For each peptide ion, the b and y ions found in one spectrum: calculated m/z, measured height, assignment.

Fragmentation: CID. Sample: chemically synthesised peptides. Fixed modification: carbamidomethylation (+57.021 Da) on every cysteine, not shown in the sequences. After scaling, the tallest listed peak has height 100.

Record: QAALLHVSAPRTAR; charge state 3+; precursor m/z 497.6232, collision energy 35
175.119 6 y1
200.103 6 b2
271.140 4 b3
300.682 2 y5++
336.201 11 y6++
347.204 3 y3
367.221 19 b7++
379.717 22 y7++
384.224 4 b4
410.737 1 b8++
429.251 36 y8++
497.781 39 y9++
554.323 80 y10++
572.833 4 b11++
600.358 2 y5
610.865 33 y11++
623.357 2 b12++
634.367 3 b6
646.383 100 y12++
658.875 20 b13++
671.395 1 y6
681.902 7 y13++
733.436 15 b7
758.427 5 y7
820.468 3 b8

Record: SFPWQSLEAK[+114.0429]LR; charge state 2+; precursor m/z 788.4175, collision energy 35
288.203 4 y2
518.240 1 b4
530.341 12 y3
601.378 12 y4
646.298 3 b5
671.367 100 y10++
730.421 11 y5
733.330 2 b6
744.902 2 y11++
843.505 5 y6
846.414 1 b7
930.537 15 y7
975.457 3 b8
1046.494 1 b9
1058.595 8 y8
1244.675 1 y9
1288.632 3 b10
1341.727 3 y10
1401.716 3 b11

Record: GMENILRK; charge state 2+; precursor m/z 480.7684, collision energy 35
147.113 8 y1
189.069 30 b2
265.195 1 y4++
303.214 36 y2
318.112 8 b3
322.216 18 y5++
386.737 71 y6++
407.716 6 b7++
416.298 99 y3
432.155 22 b4
452.258 33 y7++
529.382 65 y4
545.239 18 b5
643.425 100 y5
658.323 5 b6
772.468 80 y6
814.424 52 b7

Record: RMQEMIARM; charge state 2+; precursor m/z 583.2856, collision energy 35
416.207 11 b3
490.281 33 y4
508.760 100 b8++
545.250 89 b4
621.321 78 y5
676.291 56 b5
750.364 22 y6
789.375 89 b6
860.412 78 b7
878.422 44 y7
1009.463 44 y8

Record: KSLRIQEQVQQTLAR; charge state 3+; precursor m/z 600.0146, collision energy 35
175.119 1 y1
246.156 3 y2
359.240 5 y3
363.735 2 b6++
408.240 2 y7++
428.256 3 b7++
460.288 13 y4
472.270 1 y8++
485.319 7 b4
492.285 13 b8++
536.791 2 y9++
541.819 16 b9++
588.346 30 y5
605.849 1 b10++
669.878 4 b11++
716.405 36 y6
720.402 2 b12++
726.462 5 b6
735.413 4 y12++
776.944 1 b13++
791.955 16 y13++
812.462 4 b14++
815.473 14 y7
835.471 100 y14++
855.505 5 b7
943.532 3 y8
983.563 3 b8
1072.575 2 y9
1082.632 4 b9

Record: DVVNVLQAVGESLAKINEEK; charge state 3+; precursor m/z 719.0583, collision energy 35
215.103 5 b2
314.171 6 b3
428.214 5 b4
516.290 1 y9++
527.282 13 b5
580.812 2 y10++
609.322 5 y11++
640.366 4 b6
658.856 6 y12++
694.375 5 y13++
758.404 6 y14++
839.462 1 b8
864.481 19 y16++
921.502 85 y17++
971.036 100 y18++

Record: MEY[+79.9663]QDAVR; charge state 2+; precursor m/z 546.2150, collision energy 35
175.119 9 y1
261.090 20 b2
274.187 9 y2
345.224 21 y3
460.251 19 y4
480.695 11 y7++
504.120 21 b3
588.310 26 y5
632.179 7 b4
747.206 15 b5
818.243 5 b6
831.340 100 y6
917.311 8 b7
960.382 20 y7

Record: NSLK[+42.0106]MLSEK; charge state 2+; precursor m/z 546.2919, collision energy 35
202.082 13 b2
243.140 2 b4++
276.155 8 y2
304.160 5 y5++
315.166 28 b3
363.187 68 y3
365.202 1 b6++
389.212 9 y6++
408.718 1 b7++
445.754 40 y7++
473.239 5 b8++
476.271 22 y4
485.272 32 b4
489.270 34 y8++
607.312 67 y5
616.312 12 b5
729.396 33 b6
777.417 100 y6
816.428 7 b7
890.502 54 y7
945.471 9 b8
977.534 3 y8

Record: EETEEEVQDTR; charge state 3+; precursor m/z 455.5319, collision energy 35
260.130 36 y4++
276.167 5 y2
391.194 64 y3
438.707 27 y7++
503.228 9 y8++
519.252 100 y4
553.752 14 y9++
618.225 14 b5
747.268 55 b6
846.336 9 b7

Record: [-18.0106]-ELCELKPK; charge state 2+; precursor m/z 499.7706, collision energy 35
147.113 4 y1
225.123 8 b2
243.176 4 y4++
244.166 74 y2
372.261 92 y3
385.154 87 b3
387.713 55 y6++
444.255 2 y7++
485.345 69 y4
514.197 100 b4
614.387 49 y5
627.281 21 b5
774.418 11 y6
852.428 13 b7

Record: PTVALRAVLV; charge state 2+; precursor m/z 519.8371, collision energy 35
199.108 9 b2
231.170 19 y2
298.176 5 b3
319.703 4 b6++
330.239 1 y3
355.221 6 b7++
369.213 9 b4
371.253 2 y7++
401.276 2 y4
404.756 45 b8++
420.787 2 y8++
461.298 100 b9++
471.311 3 y9++
482.297 8 b5
557.377 9 y5
638.398 7 b6
670.461 14 y6
709.436 8 b7
741.498 20 y7
808.504 62 b8
840.567 28 y8
921.588 14 b9
941.614 5 y9

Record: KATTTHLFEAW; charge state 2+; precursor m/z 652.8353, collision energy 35
205.097 5 y1
276.134 8 y2
377.216 2 b7++
405.177 2 y3
450.751 4 b8++
503.282 2 b5
515.272 26 b9++
550.790 100 b10++
552.245 7 y4
553.269 2 y9++
640.341 6 b6
665.329 1 y5
753.425 17 b7
802.388 6 y6
900.494 14 b8
903.436 3 y7
1004.484 2 y8
1029.536 18 b9
1100.573 14 b10
1105.531 4 y9
1176.568 5 y10

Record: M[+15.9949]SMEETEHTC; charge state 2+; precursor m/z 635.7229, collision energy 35
179.048 2 y1
235.075 51 b2
280.096 17 y2
366.115 38 b3
417.155 40 y3
495.158 34 b4
496.178 8 b8++
518.689 15 y8++
546.198 39 y4
546.702 12 b9++
562.205 3 y9++
624.200 24 b5
647.245 61 y5
725.248 8 b6
776.288 76 y6
854.291 11 b7
905.331 100 y7
991.350 22 b8
1036.371 68 y8
1092.397 29 b9
1123.403 11 y9

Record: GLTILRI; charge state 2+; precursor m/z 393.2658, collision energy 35
132.102 11 y1
171.113 22 b2
272.160 22 b3
288.203 11 y2
308.213 33 y5++
327.719 33 b6++
364.755 11 y6++
401.287 56 y3
498.329 11 b5
514.371 44 y4
615.419 100 y5
654.430 67 b6